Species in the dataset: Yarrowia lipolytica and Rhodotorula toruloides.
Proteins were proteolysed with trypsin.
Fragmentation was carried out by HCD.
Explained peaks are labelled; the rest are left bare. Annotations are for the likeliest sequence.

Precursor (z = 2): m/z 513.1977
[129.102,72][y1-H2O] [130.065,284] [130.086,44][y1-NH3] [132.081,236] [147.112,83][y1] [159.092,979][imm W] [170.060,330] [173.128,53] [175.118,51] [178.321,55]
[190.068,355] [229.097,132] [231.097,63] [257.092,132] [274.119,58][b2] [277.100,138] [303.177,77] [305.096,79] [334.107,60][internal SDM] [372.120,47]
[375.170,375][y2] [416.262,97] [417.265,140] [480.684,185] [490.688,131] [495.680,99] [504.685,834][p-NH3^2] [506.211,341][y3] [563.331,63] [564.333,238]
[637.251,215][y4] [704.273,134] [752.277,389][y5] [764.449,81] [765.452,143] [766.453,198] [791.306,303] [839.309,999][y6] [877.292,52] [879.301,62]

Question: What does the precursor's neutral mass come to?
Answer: 1024.381 Da, which is the difference m/z − 1.00728 multiplied by 2.

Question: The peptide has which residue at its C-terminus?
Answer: Residue: lysine (K).

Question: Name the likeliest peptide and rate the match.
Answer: WSDMMC[+125.0477]K - high, 99%

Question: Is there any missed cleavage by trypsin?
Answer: Count: 0.